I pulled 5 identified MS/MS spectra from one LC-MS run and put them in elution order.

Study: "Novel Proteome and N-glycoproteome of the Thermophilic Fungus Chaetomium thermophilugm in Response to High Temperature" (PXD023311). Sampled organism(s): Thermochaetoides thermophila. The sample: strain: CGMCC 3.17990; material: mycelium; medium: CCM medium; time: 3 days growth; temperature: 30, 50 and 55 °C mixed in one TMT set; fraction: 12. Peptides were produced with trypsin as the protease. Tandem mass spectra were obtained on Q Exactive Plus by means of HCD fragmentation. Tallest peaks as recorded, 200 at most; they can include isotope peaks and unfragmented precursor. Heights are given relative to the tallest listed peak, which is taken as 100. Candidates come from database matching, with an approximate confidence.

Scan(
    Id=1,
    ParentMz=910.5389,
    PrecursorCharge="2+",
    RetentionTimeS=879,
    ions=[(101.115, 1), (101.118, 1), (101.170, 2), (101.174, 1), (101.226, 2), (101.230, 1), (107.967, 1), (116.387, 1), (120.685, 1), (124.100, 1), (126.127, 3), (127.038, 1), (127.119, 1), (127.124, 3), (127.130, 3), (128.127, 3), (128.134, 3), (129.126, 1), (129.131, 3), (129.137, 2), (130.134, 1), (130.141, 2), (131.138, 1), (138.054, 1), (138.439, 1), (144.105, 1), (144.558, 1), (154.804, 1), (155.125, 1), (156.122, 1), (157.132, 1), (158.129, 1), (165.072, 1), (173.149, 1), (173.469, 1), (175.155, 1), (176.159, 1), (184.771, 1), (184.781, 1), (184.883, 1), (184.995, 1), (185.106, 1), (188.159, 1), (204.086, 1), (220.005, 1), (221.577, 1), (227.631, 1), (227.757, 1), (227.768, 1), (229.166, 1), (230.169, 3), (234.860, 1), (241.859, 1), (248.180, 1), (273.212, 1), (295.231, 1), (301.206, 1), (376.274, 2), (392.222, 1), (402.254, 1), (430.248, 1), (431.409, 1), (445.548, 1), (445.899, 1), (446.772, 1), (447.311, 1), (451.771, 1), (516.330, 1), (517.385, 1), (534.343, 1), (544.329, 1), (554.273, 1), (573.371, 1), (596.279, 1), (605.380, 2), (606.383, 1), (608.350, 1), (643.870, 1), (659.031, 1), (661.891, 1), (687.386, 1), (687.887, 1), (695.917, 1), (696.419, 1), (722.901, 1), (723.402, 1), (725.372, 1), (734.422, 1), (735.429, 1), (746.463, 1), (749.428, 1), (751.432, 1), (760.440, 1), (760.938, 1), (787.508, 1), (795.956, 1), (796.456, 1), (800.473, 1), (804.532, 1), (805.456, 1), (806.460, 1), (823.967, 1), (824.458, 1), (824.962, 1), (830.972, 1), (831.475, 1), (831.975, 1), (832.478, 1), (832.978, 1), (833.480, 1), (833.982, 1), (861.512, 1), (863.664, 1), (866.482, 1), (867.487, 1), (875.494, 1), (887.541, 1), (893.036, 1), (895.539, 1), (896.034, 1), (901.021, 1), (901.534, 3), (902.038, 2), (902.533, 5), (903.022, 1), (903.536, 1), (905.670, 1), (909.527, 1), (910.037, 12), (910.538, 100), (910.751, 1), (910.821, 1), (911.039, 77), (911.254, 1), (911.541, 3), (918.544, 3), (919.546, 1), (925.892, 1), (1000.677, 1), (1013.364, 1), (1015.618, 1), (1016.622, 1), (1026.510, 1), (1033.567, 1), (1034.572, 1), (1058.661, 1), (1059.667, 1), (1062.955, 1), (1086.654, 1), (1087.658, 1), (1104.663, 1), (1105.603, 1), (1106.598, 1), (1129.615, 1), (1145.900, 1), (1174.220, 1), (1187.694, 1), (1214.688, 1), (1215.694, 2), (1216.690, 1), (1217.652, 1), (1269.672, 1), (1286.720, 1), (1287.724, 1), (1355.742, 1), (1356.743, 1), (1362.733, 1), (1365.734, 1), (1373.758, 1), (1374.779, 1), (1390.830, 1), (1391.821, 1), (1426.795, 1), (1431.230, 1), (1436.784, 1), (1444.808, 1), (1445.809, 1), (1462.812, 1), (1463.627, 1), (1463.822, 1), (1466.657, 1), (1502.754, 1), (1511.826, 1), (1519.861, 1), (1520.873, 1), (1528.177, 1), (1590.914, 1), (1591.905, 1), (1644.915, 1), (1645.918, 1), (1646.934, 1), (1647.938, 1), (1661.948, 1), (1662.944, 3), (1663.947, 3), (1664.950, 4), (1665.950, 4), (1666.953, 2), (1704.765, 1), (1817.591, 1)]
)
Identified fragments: {"376.274": "y1 +K[TMT6plex]", "447.311": "y2 +A", "534.343": "y3 +S", "605.380": "y4 +A", "734.422": "y5 +E", "805.456": "y6 +A", "918.544": "y7 +L", "1033.567": "y8 +D", "1390.830": "y9 +K[TMT6plex]", "695.917": "y9^2+", "1519.861": "y10 +E", "760.440": "y10^2+", "301.206": "b1 +[TMT6plex]-A", "430.248": "b2 +E", "787.508": "b3 +K[TMT6plex]", "902.533": "b4 +D", "1015.618": "b5 +L", "1086.654": "b6 +A", "1215.694": "b7 +E", "608.350": "b7^2+", "1286.720": "b8 +A", "643.870": "b8^2+", "1373.758": "b9 +S", "687.386": "b9^2+", "1444.808": "b10 +A", "722.901": "b10^2+", "516.330": "y3-H2O", "751.432": "y10-H2O^2+", "1355.742": "b9-H2O", "1426.795": "b10-H2O", "273.212": "a1", "402.254": "a2", "1058.661": "a6", "1187.694": "a7", "901.534": "precursor-H2O^2+", "910.538": "precursor^2+", "230.169": "whole tag", "126.127": "tag reporter", "127.119": "tag reporter", "127.124": "tag reporter", "127.130": "tag reporter", "128.127": "tag reporter", "128.134": "tag reporter", "129.126": "tag reporter", "129.131": "tag reporter", "129.137": "tag reporter", "130.134": "tag reporter", "130.141": "tag reporter", "131.138": "tag reporter", "606.383": "y4 isotope", "687.887": "b9^2+ isotope", "696.419": "y9^2+ isotope", "723.402": "b10^2+ isotope", "735.429": "y5 isotope", "760.938": "y10^2+ isotope", "806.460": "y6 isotope", "902.038": "precursor-H2O^2+ isotope", "903.536": "b4 isotope", "911.039": "precursor^2+ isotope", "911.541": "precursor^2+ 2nd isotope", "919.546": "y7 isotope", "1016.622": "b5 isotope", "1034.572": "y8 isotope", "1059.667": "a6 isotope", "1087.658": "b6 isotope", "1216.690": "b7 isotope", "1287.724": "b8 isotope", "1356.743": "b9-H2O isotope", "1445.809": "b10 isotope", "1520.873": "y10 isotope"}
Sequence: [TMT6plex]-AEK[TMT6plex]DLAEASAK[TMT6plex]
Confidence: near certain
Also possible: n/a
Precursor error: -1.5 ppm | Order taken from the database: none

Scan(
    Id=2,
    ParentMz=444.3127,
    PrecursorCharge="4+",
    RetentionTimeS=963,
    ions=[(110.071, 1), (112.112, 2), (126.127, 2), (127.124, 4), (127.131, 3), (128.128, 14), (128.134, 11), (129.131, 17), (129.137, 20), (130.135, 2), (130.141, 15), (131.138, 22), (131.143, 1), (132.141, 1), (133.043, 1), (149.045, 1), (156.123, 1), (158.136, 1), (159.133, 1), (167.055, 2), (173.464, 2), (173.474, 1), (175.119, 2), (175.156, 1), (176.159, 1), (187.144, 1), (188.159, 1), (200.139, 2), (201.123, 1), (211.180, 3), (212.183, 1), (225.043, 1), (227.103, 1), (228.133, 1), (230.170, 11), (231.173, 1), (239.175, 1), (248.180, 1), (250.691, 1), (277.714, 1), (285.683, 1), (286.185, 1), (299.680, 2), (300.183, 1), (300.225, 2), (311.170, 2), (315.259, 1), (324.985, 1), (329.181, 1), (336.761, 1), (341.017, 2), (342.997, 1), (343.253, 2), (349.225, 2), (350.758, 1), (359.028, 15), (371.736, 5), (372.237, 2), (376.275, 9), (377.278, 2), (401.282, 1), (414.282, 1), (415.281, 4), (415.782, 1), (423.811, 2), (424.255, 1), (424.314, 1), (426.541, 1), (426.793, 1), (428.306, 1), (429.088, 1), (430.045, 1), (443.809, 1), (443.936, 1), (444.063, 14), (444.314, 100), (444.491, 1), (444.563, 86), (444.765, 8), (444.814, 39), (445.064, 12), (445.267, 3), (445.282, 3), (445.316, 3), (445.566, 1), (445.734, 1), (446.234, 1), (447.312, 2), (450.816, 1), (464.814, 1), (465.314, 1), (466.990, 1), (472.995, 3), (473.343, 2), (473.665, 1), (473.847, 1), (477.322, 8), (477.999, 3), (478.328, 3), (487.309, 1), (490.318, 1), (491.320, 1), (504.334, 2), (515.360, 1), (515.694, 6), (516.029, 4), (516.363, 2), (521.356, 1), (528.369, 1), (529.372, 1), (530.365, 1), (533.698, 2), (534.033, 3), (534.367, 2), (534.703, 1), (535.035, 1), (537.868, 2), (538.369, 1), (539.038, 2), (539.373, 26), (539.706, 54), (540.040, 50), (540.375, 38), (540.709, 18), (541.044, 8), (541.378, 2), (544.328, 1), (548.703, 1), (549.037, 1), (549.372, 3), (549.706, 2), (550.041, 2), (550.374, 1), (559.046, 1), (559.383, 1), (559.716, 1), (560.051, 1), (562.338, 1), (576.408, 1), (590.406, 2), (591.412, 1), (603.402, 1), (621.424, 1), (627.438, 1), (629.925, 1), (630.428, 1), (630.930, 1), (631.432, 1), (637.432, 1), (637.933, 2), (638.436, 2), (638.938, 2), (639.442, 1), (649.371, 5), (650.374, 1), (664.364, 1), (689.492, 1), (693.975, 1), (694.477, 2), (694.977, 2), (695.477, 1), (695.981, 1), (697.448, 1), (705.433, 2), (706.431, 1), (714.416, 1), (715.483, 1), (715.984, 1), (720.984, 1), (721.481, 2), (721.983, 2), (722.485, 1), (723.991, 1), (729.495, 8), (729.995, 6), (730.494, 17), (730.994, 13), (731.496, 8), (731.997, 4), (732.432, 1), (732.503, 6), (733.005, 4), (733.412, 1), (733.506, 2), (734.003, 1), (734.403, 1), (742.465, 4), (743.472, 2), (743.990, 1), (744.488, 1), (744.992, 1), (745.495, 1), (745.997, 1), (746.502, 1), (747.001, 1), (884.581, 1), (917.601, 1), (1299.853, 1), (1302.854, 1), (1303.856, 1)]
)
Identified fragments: {"376.275": "y1 +K[TMT6plex]", "423.811": "y3^2+ +IK[TMT6plex]", "473.343": "y4^2+ +V", "537.868": "y5^2+ +E", "477.999": "y6^3+ +K[TMT6plex]", "343.253": "b1 +[TMT6plex]-I", "350.758": "b2^2+ +K[TMT6plex]", "415.281": "b3^2+ +E", "464.814": "b4^2+ +V", "521.356": "b5^2+ +I", "466.990": "b6^3+ +K[TMT6plex]", "315.259": "a1", "444.314": "precursor^4+", "230.170": "whole tag", "126.127": "tag reporter", "127.124": "tag reporter", "127.131": "tag reporter", "128.128": "tag reporter", "128.134": "tag reporter", "129.131": "tag reporter", "129.137": "tag reporter", "130.135": "tag reporter", "130.141": "tag reporter", "131.138": "tag reporter", "131.143": "tag reporter", "132.141": "tag reporter isotope", "231.173": "whole tag isotope", "377.278": "y1 isotope", "415.782": "b3^2+ isotope", "424.314": "y3^2+ isotope", "444.563": "precursor^4+ isotope", "444.814": "precursor^4+ 2nd isotope", "445.064": "precursor^4+ 3rd isotope", "465.314": "b4^2+ isotope", "473.847": "y4^2+ isotope", "478.328": "y6^3+ isotope", "538.369": "y5^2+ isotope"}
Sequence: [TMT6plex]-IK[TMT6plex]EVIK[TMT6plex]K[TMT6plex]
Confidence: very likely
Also possible: n/a
Precursor error: -2.6 ppm | Order taken from the database: none

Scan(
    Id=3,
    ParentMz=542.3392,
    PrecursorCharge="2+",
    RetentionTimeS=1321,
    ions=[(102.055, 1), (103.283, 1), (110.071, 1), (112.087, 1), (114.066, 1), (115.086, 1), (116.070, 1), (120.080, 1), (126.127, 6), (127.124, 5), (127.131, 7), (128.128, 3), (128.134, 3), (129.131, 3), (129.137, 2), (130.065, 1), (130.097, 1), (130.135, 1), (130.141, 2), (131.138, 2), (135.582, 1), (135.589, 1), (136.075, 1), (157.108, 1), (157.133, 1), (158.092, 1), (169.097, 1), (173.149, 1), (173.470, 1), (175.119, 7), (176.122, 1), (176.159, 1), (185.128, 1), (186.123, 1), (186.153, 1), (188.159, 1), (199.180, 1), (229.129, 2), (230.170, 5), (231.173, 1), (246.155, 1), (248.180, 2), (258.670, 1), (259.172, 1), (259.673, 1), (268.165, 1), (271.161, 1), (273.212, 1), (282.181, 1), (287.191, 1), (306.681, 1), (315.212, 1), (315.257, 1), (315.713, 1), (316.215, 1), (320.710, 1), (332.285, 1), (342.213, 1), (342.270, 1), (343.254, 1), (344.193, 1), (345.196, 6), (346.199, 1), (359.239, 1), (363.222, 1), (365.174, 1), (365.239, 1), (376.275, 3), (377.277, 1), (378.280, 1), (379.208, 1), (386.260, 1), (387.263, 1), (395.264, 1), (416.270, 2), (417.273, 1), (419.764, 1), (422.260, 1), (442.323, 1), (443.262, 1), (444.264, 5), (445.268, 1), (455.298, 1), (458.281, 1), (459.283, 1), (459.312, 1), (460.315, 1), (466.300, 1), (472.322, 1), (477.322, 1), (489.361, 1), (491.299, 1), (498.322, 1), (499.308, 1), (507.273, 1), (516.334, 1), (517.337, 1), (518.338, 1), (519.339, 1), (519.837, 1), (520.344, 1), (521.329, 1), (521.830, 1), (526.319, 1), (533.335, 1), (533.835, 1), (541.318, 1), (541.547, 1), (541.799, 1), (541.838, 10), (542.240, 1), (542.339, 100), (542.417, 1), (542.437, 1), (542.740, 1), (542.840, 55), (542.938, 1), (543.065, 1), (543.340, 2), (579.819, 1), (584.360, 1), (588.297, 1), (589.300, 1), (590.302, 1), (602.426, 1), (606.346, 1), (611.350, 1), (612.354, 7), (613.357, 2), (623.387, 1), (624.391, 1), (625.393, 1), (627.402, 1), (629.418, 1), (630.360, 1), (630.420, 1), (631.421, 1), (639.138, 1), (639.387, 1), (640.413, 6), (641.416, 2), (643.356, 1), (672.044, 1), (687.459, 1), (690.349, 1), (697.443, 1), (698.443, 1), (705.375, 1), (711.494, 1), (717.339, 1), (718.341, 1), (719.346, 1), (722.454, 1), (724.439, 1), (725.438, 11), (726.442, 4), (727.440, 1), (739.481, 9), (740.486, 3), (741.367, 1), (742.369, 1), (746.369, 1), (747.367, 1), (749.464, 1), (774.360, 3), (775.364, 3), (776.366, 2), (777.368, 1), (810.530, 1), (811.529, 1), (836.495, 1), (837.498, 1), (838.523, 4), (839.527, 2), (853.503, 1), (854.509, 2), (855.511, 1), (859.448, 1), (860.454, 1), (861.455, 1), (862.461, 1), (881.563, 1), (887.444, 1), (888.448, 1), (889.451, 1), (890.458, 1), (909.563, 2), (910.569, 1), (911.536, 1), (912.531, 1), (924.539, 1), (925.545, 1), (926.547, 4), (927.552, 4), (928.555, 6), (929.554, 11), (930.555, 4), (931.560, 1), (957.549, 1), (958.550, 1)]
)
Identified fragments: {"175.119": "y1 +R", "246.155": "y2 +A", "359.239": "y3 +L", "472.322": "y4 +L", "640.413": "y6 +PA", "320.710": "y6^2+", "739.481": "y7 +V", "345.196": "b1 +[TMT6plex]-D", "444.264": "b2 +V", "612.354": "b4 +PA", "725.438": "b5 +L", "838.523": "b6 +L", "909.563": "b7 +A", "157.108": "y1-H2O", "158.092": "y1-NH3", "229.129": "y2-NH3", "342.213": "y3-NH3", "455.298": "y4-NH3", "623.387": "y6-NH3", "722.454": "y7-NH3", "416.270": "a2", "584.360": "a4", "697.443": "a5", "810.530": "a6", "881.563": "a7", "533.335": "precursor-H2O^2+", "542.339": "precursor^2+", "157.133": "int(AL-CO)", "169.097": "int(PA)", "185.128": "int(AL)", "268.165": "int(VPA)", "282.181": "int(PAL)", "395.264": "int(PALL)", "466.300": "int(PALLA)", "112.087": "Imm-R-NH3", "230.170": "whole tag", "126.127": "tag reporter", "127.124": "tag reporter", "127.131": "tag reporter", "128.128": "tag reporter", "128.134": "tag reporter", "129.131": "tag reporter", "129.137": "tag reporter", "130.135": "tag reporter", "130.141": "tag reporter", "131.138": "tag reporter", "176.122": "y1 isotope", "231.173": "whole tag isotope", "346.199": "b1 isotope", "417.273": "a2 isotope", "445.268": "b2 isotope", "533.835": "precursor-H2O^2+ isotope", "613.357": "b4 isotope", "624.391": "y6-NH3 isotope", "625.393": "y6-NH3 2nd isotope", "641.416": "y6 isotope", "698.443": "a5 isotope", "726.442": "b5 isotope", "727.440": "b5 2nd isotope", "740.486": "y7 isotope", "811.529": "a6 isotope", "839.527": "b6 isotope", "910.569": "b7 isotope"}
Sequence: [TMT6plex]-DVPALLAR
Confidence: near certain
Also possible: n/a
Precursor error: -1.1 ppm | Order taken from the database: P3-A4

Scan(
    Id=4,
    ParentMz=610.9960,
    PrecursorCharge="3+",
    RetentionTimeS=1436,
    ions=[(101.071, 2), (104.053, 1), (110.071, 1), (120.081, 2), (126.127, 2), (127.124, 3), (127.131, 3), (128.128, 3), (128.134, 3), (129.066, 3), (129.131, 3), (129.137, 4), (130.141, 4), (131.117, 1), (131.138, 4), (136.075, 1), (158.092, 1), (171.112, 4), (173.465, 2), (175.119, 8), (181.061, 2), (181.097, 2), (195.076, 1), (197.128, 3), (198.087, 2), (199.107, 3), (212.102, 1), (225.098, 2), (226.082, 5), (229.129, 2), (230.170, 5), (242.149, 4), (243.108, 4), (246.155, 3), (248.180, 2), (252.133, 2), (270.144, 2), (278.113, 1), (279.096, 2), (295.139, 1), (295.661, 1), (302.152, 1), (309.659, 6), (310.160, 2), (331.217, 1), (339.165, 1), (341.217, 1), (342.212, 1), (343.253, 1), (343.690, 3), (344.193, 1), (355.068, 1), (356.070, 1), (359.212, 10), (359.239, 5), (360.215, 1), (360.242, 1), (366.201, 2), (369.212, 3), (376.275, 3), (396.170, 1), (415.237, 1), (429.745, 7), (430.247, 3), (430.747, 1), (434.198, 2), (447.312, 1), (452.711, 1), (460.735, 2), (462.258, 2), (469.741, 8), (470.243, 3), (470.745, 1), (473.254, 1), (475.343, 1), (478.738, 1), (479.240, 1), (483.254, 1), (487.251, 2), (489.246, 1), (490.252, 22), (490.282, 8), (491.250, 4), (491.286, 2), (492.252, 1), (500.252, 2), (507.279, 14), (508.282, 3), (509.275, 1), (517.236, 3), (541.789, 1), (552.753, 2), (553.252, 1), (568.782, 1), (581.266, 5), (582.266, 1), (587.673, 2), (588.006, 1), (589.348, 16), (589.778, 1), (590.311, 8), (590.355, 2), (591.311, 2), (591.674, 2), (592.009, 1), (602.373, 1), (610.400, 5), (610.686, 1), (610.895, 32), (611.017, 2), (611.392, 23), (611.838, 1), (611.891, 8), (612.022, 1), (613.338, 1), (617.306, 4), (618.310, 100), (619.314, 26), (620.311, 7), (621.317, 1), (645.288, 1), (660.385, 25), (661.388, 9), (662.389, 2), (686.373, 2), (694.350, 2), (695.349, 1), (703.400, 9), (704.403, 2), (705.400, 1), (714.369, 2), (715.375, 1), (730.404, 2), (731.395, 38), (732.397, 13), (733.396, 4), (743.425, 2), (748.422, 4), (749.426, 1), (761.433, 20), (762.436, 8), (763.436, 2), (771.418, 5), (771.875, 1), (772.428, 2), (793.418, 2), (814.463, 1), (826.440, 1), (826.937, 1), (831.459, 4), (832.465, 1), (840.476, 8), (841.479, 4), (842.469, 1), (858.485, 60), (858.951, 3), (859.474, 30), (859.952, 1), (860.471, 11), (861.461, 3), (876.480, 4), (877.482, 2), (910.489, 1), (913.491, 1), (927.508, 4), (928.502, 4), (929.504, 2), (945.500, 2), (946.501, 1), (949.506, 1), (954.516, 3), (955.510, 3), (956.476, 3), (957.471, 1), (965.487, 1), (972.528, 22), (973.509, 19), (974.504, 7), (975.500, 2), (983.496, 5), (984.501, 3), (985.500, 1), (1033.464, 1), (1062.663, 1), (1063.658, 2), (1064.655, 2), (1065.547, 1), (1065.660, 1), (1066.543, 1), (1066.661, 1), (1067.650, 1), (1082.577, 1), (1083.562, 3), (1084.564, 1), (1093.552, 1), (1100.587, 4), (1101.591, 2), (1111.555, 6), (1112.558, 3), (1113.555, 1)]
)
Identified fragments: {"175.119": "y1 +R", "246.155": "y2 +A", "359.239": "y3 +I", "490.282": "y4 +M", "589.348": "y5 +V", "660.385": "y6 +A", "761.433": "y7 +T", "858.485": "y8 +P", "429.745": "y8^2+", "972.528": "y9 +N", "1100.587": "y10 +Q", "359.212": "b1 +[TMT6plex]-E", "490.252": "b2 +M", "618.310": "b3 +Q", "731.395": "b4 +I", "158.092": "y1-NH3", "229.129": "y2-NH3", "342.212": "y3-NH3", "473.254": "y4-NH3", "743.425": "y7-H2O", "840.476": "y8-H2O", "954.516": "y9-H2O", "955.510": "y9-NH3", "1082.577": "y10-H2O", "1083.562": "y10-NH3", "541.789": "y10-H2O^2+", "714.369": "b4-NH3", "956.476": "b6-NH3", "331.217": "a1", "462.258": "a2", "590.311": "a3", "703.400": "a4", "171.112": "int(AV)", "181.097": "int(PT-H2O)", "199.107": "int(PT)", "212.102": "int(NP)", "242.149": "int(QI)", "243.108": "int(QN)", "252.133": "int(PTA-H2O)", "270.144": "int(PTA)", "302.152": "int(AVM)", "369.212": "int(PTAV)", "415.237": "int(AVMI)", "500.252": "int(PTAVM)", "613.338": "int(PTAVMI)", "101.071": "Imm-Q", "104.053": "Imm-M", "230.170": "whole tag", "126.127": "tag reporter", "127.124": "tag reporter", "127.131": "tag reporter", "128.128": "tag reporter", "128.134": "tag reporter", "129.131": "tag reporter", "129.137": "tag reporter", "130.141": "tag reporter", "131.138": "tag reporter", "360.215": "b1 isotope", "360.242": "y3 isotope", "430.247": "y8^2+ isotope", "430.747": "y8^2+ 2nd isotope", "491.286": "y4 isotope", "590.355": "y5 isotope", "591.311": "a3 isotope", "619.314": "b3 isotope", "620.311": "b3 2nd isotope", "621.317": "b3 3rd isotope", "661.388": "y6 isotope", "662.389": "y6 2nd isotope", "704.403": "a4 isotope", "705.400": "a4 2nd isotope", "715.375": "b4-NH3 isotope", "732.397": "b4 isotope", "733.396": "b4 2nd isotope", "762.436": "y7 isotope", "763.436": "y7 2nd isotope", "841.479": "y8-H2O isotope", "957.471": "b6-NH3 isotope", "1084.564": "y10-NH3 isotope", "1101.591": "y10 isotope"}
Sequence: [TMT6plex]-EMQIQNPTAVMIAR
Confidence: near certain
Also possible: n/a
Precursor error: -1.8 ppm | Order taken from the database: none

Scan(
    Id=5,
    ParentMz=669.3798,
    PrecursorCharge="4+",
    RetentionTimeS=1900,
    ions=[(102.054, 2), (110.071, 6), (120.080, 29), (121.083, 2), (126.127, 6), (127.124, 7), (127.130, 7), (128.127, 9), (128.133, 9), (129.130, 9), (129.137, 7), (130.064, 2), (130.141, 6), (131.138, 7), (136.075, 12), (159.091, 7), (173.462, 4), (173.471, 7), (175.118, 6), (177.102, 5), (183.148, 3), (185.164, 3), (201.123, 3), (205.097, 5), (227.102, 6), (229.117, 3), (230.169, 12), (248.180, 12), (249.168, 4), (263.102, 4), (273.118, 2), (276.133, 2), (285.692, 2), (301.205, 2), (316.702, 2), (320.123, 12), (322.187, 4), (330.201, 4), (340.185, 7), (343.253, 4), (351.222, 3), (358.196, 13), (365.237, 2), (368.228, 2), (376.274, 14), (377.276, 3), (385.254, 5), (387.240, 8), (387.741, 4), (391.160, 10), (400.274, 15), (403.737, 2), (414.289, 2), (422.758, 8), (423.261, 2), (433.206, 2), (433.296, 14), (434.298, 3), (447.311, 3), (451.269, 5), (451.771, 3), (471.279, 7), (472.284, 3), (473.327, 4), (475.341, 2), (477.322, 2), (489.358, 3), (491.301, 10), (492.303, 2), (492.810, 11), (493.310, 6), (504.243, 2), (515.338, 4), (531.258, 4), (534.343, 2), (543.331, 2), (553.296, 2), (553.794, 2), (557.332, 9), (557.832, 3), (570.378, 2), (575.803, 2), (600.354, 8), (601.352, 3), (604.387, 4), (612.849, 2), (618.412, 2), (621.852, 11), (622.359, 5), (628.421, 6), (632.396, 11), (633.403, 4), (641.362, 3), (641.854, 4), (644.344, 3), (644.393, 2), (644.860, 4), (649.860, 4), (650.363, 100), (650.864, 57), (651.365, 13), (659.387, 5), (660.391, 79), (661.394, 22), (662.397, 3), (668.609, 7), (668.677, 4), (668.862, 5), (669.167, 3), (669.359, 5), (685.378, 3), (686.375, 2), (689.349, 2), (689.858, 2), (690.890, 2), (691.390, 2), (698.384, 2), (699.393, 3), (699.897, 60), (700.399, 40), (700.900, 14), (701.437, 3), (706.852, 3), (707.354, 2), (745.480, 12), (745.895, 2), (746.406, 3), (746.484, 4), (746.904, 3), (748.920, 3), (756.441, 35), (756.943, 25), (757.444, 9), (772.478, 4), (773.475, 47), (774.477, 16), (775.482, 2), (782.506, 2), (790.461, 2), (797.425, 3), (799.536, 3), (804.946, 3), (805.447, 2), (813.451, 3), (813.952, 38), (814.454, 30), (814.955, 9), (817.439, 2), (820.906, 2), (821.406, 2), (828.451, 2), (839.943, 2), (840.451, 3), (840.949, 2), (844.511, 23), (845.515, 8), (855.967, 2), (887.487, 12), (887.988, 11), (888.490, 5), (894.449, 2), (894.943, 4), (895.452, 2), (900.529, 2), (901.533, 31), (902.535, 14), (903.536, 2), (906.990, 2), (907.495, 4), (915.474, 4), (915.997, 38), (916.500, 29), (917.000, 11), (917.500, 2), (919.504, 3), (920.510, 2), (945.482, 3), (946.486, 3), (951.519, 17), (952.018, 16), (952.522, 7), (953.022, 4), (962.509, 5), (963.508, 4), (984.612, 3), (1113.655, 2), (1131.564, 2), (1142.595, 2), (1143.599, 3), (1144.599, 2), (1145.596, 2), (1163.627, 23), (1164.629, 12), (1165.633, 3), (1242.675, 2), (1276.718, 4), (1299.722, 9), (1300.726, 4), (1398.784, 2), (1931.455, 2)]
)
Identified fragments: {"175.118": "y1 +R", "385.254": "y3 +PL", "799.536": "y5 +GK[TMT6plex]", "984.612": "y7 +GQ", "492.810": "y7^2+", "1113.655": "y8 +E", "557.332": "y8^2+", "621.852": "y9^2+ +E", "1299.722": "y10 +G", "650.363": "y10^2+", "1398.784": "y11 +V", "699.897": "y11^2+", "756.441": "y12^2+ +L", "813.952": "y13^2+ +D", "887.487": "y14^2+ +F", "915.997": "y15^2+ +G", "951.519": "y16^2+ +A", "343.253": "b1 +[TMT6plex]-L", "400.274": "b2 +G", "660.391": "b4 +PY", "773.475": "b5 +I", "844.511": "b6 +A", "901.533": "b7 +G", "1163.627": "b9 +FD", "1276.718": "b10 +L", "368.228": "y3-NH3", "782.506": "y5-NH3", "612.849": "y9-H2O^2+", "641.362": "y10-H2O^2+", "641.854": "y10-NH3^2+", "690.890": "y11-H2O^2+", "691.390": "y11-NH3^2+", "804.946": "y13-H2O^2+", "906.990": "y15-H2O^2+", "632.396": "a4", "745.480": "a5", "177.102": "int(GF-CO)", "201.123": "int(DL-CO)", "205.097": "int(GF)", "229.117": "int(DL)", "263.102": "int(FD)", "276.133": "int(AGF)", "320.123": "int(GFD)", "391.160": "int(AGFD)", "433.206": "int(GFDL)", "102.054": "Imm-E", "120.080": "Imm-F", "136.075": "Imm-Y", "230.169": "whole tag", "126.127": "tag reporter", "127.124": "tag reporter", "127.130": "tag reporter", "128.127": "tag reporter", "128.133": "tag reporter", "129.130": "tag reporter", "129.137": "tag reporter", "130.141": "tag reporter", "131.138": "tag reporter", "121.083": "Imm-F isotope", "493.310": "y7^2+ isotope", "557.832": "y8^2+ isotope", "622.359": "y9^2+ isotope", "633.403": "a4 isotope", "650.864": "y10^2+ isotope", "651.365": "y10^2+ 2nd isotope", "661.394": "b4 isotope", "662.397": "b4 2nd isotope", "700.399": "y11^2+ isotope", "700.900": "y11^2+ 2nd isotope", "746.484": "a5 isotope", "756.943": "y12^2+ isotope", "757.444": "y12^2+ 2nd isotope", "774.477": "b5 isotope", "775.482": "b5 2nd isotope", "805.447": "y13-H2O^2+ isotope", "814.454": "y13^2+ isotope", "814.955": "y13^2+ 2nd isotope", "845.515": "b6 isotope", "887.988": "y14^2+ isotope", "888.490": "y14^2+ 2nd isotope", "902.535": "b7 isotope", "903.536": "b7 2nd isotope", "907.495": "y15-H2O^2+ isotope", "916.500": "y15^2+ isotope", "917.000": "y15^2+ 2nd isotope", "917.500": "y15^2+ 3rd isotope", "952.018": "y16^2+ isotope", "952.522": "y16^2+ 2nd isotope", "953.022": "y16^2+ 3rd isotope", "1164.629": "b9 isotope", "1165.633": "b9 2nd isotope", "1300.726": "y10 isotope"}
Sequence: [TMT6plex]-LGPYIAGFDLVGEEGQGK[TMT6plex]PLR
Confidence: near certain
Also possible: n/a
Precursor error: +0.2 ppm | Order taken from the database: P3-Y4, G15-Q16, G17-K18, P19-L20